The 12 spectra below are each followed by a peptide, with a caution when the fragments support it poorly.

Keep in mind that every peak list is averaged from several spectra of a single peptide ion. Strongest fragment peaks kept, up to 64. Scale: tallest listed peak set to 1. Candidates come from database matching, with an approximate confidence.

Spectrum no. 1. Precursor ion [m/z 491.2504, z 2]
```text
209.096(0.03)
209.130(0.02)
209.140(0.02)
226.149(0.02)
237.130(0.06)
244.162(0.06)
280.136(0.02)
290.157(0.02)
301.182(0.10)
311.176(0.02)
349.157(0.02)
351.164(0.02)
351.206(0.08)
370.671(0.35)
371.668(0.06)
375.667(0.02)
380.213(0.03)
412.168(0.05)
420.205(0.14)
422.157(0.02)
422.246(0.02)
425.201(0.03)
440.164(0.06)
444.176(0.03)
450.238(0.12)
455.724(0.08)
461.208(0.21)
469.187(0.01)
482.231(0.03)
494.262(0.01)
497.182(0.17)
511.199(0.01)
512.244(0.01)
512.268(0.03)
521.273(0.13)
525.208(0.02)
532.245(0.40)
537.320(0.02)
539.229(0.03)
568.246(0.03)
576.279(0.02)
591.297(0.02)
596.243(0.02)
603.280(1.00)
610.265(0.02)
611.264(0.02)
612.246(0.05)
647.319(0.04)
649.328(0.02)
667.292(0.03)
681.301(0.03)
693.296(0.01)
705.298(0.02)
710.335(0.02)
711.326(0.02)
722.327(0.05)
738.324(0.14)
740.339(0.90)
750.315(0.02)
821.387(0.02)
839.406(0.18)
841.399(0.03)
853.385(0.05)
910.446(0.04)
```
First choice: AAVHAAC[+57.0215]GPK - 99%
Ion assignments:
603.280 y6
740.339 y7
532.245 y5
370.671 y7++
461.208 y4
839.406 y8
738.324 b8
420.205 y8++
521.273 b6
450.238 b5
301.182 y3
455.724 y9++
244.162 y2
440.164 internal HAAC[+57.0215]
237.130 internal VH
910.446 y9
681.301 b7
482.231 parent-H2O++
209.096 internal HA
422.246 a5
280.136 internal HAA
209.140 internal VH-CO
226.149 y2-H2O
710.335 a8

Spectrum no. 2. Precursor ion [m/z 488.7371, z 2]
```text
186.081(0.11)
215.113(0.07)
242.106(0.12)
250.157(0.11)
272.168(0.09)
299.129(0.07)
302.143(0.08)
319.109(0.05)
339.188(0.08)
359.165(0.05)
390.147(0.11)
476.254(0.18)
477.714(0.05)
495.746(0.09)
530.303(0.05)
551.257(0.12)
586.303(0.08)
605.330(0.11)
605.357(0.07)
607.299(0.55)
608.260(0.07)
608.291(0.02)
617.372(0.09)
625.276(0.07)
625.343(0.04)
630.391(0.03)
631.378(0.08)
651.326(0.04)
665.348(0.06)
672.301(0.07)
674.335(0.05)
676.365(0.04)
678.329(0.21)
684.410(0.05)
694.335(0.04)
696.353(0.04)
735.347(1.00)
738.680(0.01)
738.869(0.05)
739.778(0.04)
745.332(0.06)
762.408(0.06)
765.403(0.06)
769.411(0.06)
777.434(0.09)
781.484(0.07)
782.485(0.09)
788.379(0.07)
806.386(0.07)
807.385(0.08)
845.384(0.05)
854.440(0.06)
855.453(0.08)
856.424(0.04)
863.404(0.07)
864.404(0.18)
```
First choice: [+42.0106]-AGAGAMGFPR - 99%
Ion assignments:
735.347 y7
607.299 y5
678.329 y6
476.254 y4
242.106 b3
186.081 internal GAG
272.168 y2
302.143 internal GFP
806.386 y8
863.404 y9
299.129 b4

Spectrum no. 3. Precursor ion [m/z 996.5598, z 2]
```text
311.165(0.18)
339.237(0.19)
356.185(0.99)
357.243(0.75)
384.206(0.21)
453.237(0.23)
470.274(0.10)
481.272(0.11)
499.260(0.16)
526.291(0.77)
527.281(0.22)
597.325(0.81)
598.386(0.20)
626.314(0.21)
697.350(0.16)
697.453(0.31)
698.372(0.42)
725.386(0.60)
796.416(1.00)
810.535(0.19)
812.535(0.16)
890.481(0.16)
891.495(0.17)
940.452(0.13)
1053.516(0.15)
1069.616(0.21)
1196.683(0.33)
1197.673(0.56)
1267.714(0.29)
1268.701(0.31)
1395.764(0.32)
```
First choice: AAAAAAAVQAGAEEIVLQPIK - 90%
Ion assignments:
796.416 b10
356.185 b5
597.325 b8
357.243 y3
725.386 b9
698.372 y13++
1196.683 y11
1395.764 y13
697.453 y6
1268.701 y12 isotope
1267.714 y12
598.386 y5
339.237 y3-H2O
810.535 y7
1053.516 b13

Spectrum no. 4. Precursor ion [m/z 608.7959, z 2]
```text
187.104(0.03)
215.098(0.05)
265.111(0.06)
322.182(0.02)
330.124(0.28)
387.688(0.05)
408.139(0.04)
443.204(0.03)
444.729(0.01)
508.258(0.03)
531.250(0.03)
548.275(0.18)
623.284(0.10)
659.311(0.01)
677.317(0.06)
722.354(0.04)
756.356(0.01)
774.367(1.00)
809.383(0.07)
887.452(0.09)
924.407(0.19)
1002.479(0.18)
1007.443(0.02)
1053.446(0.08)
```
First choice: DVDLPEPEFR - 99%
Ion assignments:
774.367 y6
330.124 b3
548.275 y4
1002.479 y8
887.452 y7
677.317 y5
387.688 y6++
215.098 b2
187.104 a2
531.250 y4-NH3
443.204 b4
322.182 y2
756.356 y6-H2O
659.311 y5-H2O

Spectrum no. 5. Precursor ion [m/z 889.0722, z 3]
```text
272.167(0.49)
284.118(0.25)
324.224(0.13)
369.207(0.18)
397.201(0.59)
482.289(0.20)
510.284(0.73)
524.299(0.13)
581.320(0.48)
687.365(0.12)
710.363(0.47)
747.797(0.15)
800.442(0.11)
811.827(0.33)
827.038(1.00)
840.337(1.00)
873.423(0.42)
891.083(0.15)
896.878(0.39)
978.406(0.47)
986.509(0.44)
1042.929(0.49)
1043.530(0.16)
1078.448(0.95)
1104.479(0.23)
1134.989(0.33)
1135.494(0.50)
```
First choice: DAPIIAEYLGGAVNC[+57.0215]DAYHM[+15.9949]TDPR - 90%
Ion assignments:
827.038 y22+++
840.337 y15++
1078.448 y19++
510.284 b5
397.201 b4
1135.494 y20++ isotope
1042.929 y18++
272.167 y2
581.320 b6
710.363 b7
978.406 y17++
986.509 b9
873.423 b8
896.878 y16++
811.827 y14++
1134.989 y20++
284.118 b3
482.289 a5
369.207 a4
1043.530 b10
747.797 y12++
324.224 internal PII
524.299 internal PIIAE
687.365 internal PIIAEY

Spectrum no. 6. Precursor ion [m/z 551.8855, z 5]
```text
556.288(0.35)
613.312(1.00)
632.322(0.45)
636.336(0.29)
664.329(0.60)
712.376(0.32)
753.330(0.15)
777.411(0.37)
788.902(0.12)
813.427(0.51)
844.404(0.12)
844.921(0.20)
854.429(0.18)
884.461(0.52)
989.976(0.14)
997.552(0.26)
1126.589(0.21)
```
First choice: ALGDHGIIC[+57.0215]LEDVVHEIATVGPHFR - 90%
Ion assignments:
613.312 y5
664.329 b7
884.461 y8
813.427 y7
632.322 y11++
777.411 b8
556.288 y4
712.376 y6
636.336 a7
997.552 y9
1126.589 y10
989.976 y17++
788.902 y14++

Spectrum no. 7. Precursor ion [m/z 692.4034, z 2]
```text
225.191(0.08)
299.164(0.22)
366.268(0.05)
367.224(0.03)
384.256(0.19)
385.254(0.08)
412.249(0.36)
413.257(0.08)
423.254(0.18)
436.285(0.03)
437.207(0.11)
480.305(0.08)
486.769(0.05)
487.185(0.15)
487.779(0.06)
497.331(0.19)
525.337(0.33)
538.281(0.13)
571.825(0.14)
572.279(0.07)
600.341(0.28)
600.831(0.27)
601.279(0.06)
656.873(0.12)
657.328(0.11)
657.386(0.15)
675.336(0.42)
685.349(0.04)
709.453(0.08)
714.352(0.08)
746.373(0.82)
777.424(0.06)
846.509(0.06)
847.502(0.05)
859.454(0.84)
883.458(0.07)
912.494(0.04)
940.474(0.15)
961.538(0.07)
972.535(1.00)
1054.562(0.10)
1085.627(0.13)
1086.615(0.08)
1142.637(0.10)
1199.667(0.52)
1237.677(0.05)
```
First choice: ALGGLLIAHDYLK - 99%
Ion assignments:
972.535 y8
859.454 y7
746.373 y6
1199.667 y11
675.336 y5
412.249 b5
525.337 b6
600.341 y11++
299.164 b4
384.256 a5
497.331 a6
423.254 y3
487.185 internal AHDY
657.386 y12++ isotope
571.825 y10++
1085.627 y9
538.281 y4
656.873 y12++
437.207 internal IAHD
657.328 y5-H2O
1142.637 y10
413.257 b5 isotope
709.453 b8
385.254 a5 isotope
1086.615 y9 isotope
961.538 b10
846.509 b9
486.769 y8++
1237.677 b12
847.502 b9 isotope

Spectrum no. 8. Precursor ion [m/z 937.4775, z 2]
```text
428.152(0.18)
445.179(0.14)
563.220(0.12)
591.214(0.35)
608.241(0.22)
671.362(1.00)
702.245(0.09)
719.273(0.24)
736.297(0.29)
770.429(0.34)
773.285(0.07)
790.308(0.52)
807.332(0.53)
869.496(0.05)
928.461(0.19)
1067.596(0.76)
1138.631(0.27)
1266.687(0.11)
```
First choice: C[+57.0215]GINYQAPTVVPGADLAK - 90%
Ion assignments:
671.362 y7
1067.596 y11
807.332 b7
790.308 b7-NH3
591.214 b5-NH3
770.429 y8
736.297 b6
1138.631 y12
719.273 b6-NH3
608.241 b5
928.461 parent-H2O++
428.152 b4-NH3
445.179 b4
1266.687 y13
869.496 y9

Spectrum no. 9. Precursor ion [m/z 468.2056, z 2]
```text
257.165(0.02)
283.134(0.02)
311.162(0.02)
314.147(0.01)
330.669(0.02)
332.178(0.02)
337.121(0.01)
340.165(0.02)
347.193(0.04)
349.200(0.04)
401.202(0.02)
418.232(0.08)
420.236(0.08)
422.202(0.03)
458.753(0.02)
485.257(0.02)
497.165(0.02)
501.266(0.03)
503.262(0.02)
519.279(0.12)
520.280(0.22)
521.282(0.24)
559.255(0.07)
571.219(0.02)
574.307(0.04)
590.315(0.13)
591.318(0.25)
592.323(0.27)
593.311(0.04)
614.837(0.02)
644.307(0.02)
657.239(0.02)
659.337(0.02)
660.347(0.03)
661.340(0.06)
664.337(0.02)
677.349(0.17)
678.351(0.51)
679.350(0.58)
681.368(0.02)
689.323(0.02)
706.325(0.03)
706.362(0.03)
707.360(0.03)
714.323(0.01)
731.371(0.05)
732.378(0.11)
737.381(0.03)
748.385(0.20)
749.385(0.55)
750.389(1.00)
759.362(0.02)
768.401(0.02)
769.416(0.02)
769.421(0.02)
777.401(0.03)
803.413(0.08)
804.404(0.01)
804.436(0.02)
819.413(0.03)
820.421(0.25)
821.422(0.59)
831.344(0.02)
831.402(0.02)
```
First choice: DNFHGMSK - 90%
Ion assignments:
559.255 y5
706.325 y6
422.202 y4
571.219 b5
689.323 y6-NH3
497.165 b4-NH3

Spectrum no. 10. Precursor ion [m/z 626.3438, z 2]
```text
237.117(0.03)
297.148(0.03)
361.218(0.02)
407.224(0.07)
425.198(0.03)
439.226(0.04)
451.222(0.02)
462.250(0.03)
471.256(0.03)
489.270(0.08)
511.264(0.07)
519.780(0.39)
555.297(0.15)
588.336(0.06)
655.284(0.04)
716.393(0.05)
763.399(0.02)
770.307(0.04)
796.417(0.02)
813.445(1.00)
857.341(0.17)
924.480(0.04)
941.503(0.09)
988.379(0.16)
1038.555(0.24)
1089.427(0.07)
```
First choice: AAAPQPQVQVSR - 99%
Ion assignments:
813.445 y7
519.780 y9++
1038.555 y9
555.297 y10++
941.503 y8
489.270 y4
511.264 y9-NH3++
407.224 y7++
588.336 y5
716.393 y6
439.226 b5
924.480 y8-NH3
471.256 y8++
462.250 y8-H2O++
297.148 internal APQ
451.222 internal PQPQ
796.417 y7-NH3
361.218 y3
763.399 b8

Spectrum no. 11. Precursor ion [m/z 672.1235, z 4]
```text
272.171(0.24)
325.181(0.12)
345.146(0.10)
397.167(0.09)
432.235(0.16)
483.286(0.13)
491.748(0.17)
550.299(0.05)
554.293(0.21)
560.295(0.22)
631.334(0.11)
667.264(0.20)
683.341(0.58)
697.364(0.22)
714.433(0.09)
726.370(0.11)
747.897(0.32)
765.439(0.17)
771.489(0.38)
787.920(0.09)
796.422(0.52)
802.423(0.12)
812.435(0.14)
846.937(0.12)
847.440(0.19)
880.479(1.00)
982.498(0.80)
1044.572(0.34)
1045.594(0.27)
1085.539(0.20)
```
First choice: ALIKPAGNDLAQDGLLLWLEEHLR - 90%
Ion assignments:
880.479 b9
982.498 y7
683.341 y5
796.422 y6
554.293 y4
847.440 y14++ isotope
765.439 b8
491.748 y7++
432.235 b9-NH3++
802.423 y13-H2O++
846.937 y14++

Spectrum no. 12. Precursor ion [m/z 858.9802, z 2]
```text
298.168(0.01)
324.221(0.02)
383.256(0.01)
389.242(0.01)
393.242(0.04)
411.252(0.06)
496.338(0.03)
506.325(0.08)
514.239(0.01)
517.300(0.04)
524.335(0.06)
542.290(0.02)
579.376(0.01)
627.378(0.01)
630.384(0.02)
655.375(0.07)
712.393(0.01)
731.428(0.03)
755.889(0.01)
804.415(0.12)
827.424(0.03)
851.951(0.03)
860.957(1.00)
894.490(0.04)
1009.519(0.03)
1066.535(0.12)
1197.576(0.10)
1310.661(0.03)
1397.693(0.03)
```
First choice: AEEALIASGIPYTIIR - 60%
Ion assignments:
1197.576 b12-H2O
514.239 b5

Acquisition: The sample material stems from Zea mays. The method of fragmentation was CID.